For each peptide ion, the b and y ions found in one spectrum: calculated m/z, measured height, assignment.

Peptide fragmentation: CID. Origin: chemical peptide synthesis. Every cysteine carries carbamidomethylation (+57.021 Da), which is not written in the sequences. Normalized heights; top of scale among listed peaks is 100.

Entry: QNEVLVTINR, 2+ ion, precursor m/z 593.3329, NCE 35
175.119 3 [y1], 243.109 3 [b2], 289.162 9 [y2], 301.685 1 [y5 2+], 358.227 2 [y6 2+],
372.151 1 [b3], 402.246 1 [y3], 407.761 5 [y7 2+], 471.220 2 [b4], 472.282 4 [y8 2+],
503.294 4 [y4], 529.304 5 [y9 2+], 584.304 100 [b5], 602.362 14 [y5], 683.372 2 [b6],
715.446 7 [y6], 784.420 3 [b7], 814.515 2 [y7], 897.504 3 [b8], 943.557 2 [y8],
1011.547 5 [b9], 1057.600 2 [y9]

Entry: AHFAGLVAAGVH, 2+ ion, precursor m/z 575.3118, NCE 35
209.103 40 [b2], 255.145 2 [y2], 312.167 8 [y3], 356.172 42 [b3], 383.204 11 [y4],
384.214 11 [b8 2+], 427.209 19 [b4], 448.243 1 [b10 2+], 454.241 21 [y5], 471.264 1 [y10 2+],
484.230 7 [b5], 497.777 2 [b11 2+], 539.793 23 [y11 2+], 553.309 28 [y6], 597.314 16 [b6],
666.393 8 [y7], 696.383 19 [b7], 723.415 43 [y8], 767.420 11 [b8], 794.452 54 [y9],
838.457 10 [b9], 895.478 6 [b10], 941.520 100 [y10], 994.547 22 [b11]

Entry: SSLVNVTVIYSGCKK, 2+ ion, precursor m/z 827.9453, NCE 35
275.208 2 [y2], 288.155 6 [b3], 387.224 7 [b4], 435.238 1 [y3], 492.260 7 [y4],
501.267 4 [b5], 577.816 2 [y10 2+], 579.292 18 [y5], 600.335 19 [b6], 634.837 14 [y11 2+],
684.371 34 [y12 2+], 701.383 5 [b7], 740.913 19 [y13 2+], 742.355 46 [y6], 754.893 5 [b14 2+],
784.429 19 [y14 2+], 800.451 18 [b8], 855.439 53 [y7], 913.535 6 [b9], 954.508 30 [y8],
1055.555 100 [y9], 1076.599 5 [b10], 1154.624 32 [y10], 1163.631 1 [b11], 1268.667 45 [y11],
1367.735 4 [y12], 1380.683 1 [b13], 1480.819 2 [y13], 1508.778 2 [b14]

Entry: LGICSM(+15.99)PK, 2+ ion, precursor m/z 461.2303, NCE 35
147.113 2 [y1], 171.113 6 [b2], 239.620 6 [y4 2+], 244.166 12 [y2], 284.197 13 [b3],
319.635 3 [y5 2+], 376.177 45 [y6 2+], 391.201 11 [y3], 404.688 7 [y7 2+], 444.228 26 [b4],
478.233 46 [y4], 531.260 4 [b5], 638.264 100 [y5], 678.295 9 [b6], 751.348 14 [y6],
775.348 4 [b7], 808.369 26 [y7]

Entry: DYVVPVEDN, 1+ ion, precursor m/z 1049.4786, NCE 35
377.130 1 [y3], 378.166 2 [b3], 477.234 3 [b4], 573.251 100 [y5], 574.287 5 [b5],
672.320 15 [y6], 673.356 5 [b6], 771.388 4 [y7], 802.398 9 [b7], 917.425 7 [b8],
934.452 1 [y8]

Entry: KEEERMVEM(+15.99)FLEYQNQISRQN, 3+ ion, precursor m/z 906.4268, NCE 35
417.220 14 [y3], 494.252 2 [y8 2+], 504.252 43 [y4], 516.230 8 [b4], 575.784 6 [y9 2+],
589.763 6 [b9 2+], 617.337 28 [y5], 640.305 3 [y10 2+], 663.297 17 [b10 2+], 672.331 3 [b5],
696.847 3 [y11 2+], 719.839 46 [b11 2+], 745.395 17 [y6], 770.381 8 [y12 2+], 784.360 82 [b12 2+],
803.372 3 [b6], 843.899 11 [y13 2+], 859.438 45 [y7], 865.892 46 [b13 2+], 929.921 51 [b14 2+],
957.954 6 [y15 2+], 987.497 52 [y8], 1023.475 3 [y16 2+], 1031.483 8 [b8], 1050.972 52 [b16 2+],
1101.525 3 [y17 2+], 1107.514 100 [b17 2+], 1150.560 38 [y9], 1166.047 9 [y18 2+], 1178.518 3 [b9],
1229.080 85 [b19 2+], 1230.568 65 [y19 2+], 1279.603 17 [y10], 1293.110 26 [b20 2+], 1295.089 20 [y20 2+],
1325.586 3 [b10], 1392.687 3 [y11], 1438.671 5 [b11], 1567.713 3 [b12], 1730.776 2 [b13]

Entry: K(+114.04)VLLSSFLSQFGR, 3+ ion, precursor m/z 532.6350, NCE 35
175.119 2 [y1], 232.140 11 [y2], 254.137 2 [y4 2+], 297.653 14 [y5 2+], 342.214 4 [b2],
354.195 19 [y6 2+], 379.209 62 [y3], 427.730 18 [y7 2+], 445.261 11 [b7 2+], 455.298 4 [b3],
471.246 3 [y8 2+], 501.803 59 [b8 2+], 507.267 32 [y4], 514.762 14 [y9 2+], 545.319 11 [b9 2+],
568.382 6 [b4], 571.304 1 [y10 2+], 594.299 100 [y5], 609.348 34 [b10 2+], 627.846 2 [y11 2+],
655.414 4 [b5], 682.882 12 [b11 2+], 707.383 22 [y6], 711.393 8 [b12 2+], 742.446 14 [b6],
854.452 2 [y7], 889.514 27 [b7], 1002.598 7 [b8]

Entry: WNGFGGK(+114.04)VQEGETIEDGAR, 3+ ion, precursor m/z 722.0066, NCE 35
246.156 1 [y2], 274.127 3 [y5 2+], 301.130 14 [b2], 303.178 18 [y3], 330.669 4 [y6 2+],
358.151 9 [b3], 381.193 4 [y7 2+], 418.204 19 [y4], 431.204 2 [b7 2+], 445.714 4 [y8 2+],
474.225 6 [y9 2+], 480.738 6 [b8 2+], 505.219 8 [b4], 538.746 7 [y10 2+], 544.767 10 [b9 2+],
547.247 78 [y5], 562.241 8 [b5], 602.776 32 [y11 2+], 609.289 16 [b10 2+], 619.262 7 [b6],
637.799 12 [b11 2+], 652.310 17 [y12 2+], 660.331 56 [y6], 702.321 33 [b12 2+], 752.844 12 [b13 2+],
761.379 65 [y7], 773.379 10 [y13 2+], 801.890 16 [y14 2+], 809.386 23 [b14 2+], 830.400 57 [y15 2+],
861.400 15 [b7], 873.908 12 [b15 2+], 890.421 21 [y8], 903.934 28 [y16 2+], 931.421 14 [b16 2+],
932.445 100 [y17 2+], 947.443 46 [y9], 959.932 5 [b17 2+], 960.469 21 [b8], 989.467 23 [y18 2+],
995.451 15 [b18 2+], 1076.485 19 [y10], 1088.527 11 [b9], 1204.544 6 [y11], 1217.570 3 [b10]

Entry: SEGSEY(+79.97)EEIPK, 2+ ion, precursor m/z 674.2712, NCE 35
217.082 18 [b2], 244.166 85 [y2], 274.103 10 [b3], 357.250 14 [y3], 361.135 7 [b4],
429.686 2 [y6 2+], 486.292 9 [y4], 490.178 9 [b5], 494.207 4 [y7 2+], 537.723 8 [y8 2+],
566.234 69 [y9 2+], 615.335 23 [y5], 630.755 30 [y10 2+], 733.208 6 [b6], 858.365 66 [y6],
862.250 5 [b7], 987.407 31 [y7], 991.293 14 [b8], 1074.439 26 [y8], 1104.377 99 [b9],
1131.461 100 [y9], 1201.430 7 [b10]

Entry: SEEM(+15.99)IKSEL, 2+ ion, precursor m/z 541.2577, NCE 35
217.082 55 [b2], 261.145 4 [y2], 346.124 11 [b3], 348.177 19 [y3], 367.673 3 [b6 2+],
411.189 4 [b7 2+], 433.220 45 [y7 2+], 475.710 67 [b8 2+], 476.271 100 [y4], 493.160 23 [b4],
497.742 5 [y8 2+], 589.356 30 [y5], 606.244 62 [b5], 734.339 25 [b6], 736.391 24 [y6],
821.371 16 [b7], 865.434 55 [y7], 950.414 78 [b8]

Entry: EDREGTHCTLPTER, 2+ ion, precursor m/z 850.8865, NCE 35
401.178 4 [b3], 502.262 16 [y4], 530.221 4 [b4], 586.280 2 [y10 2+], 615.346 7 [y5],
648.786 1 [b11 2+], 650.801 2 [y11 2+], 688.290 3 [b6], 699.309 2 [b12 2+], 716.394 8 [y6],
728.852 100 [y12 2+], 763.831 3 [b13 2+], 786.365 46 [y13 2+], 825.349 5 [b7], 876.424 6 [y7],
985.379 1 [b8], 1013.483 6 [y8], 1114.531 1 [y9], 1171.552 21 [y10], 1199.511 10 [b10],
1300.595 8 [y11], 1397.611 1 [b12], 1526.654 14 [b13]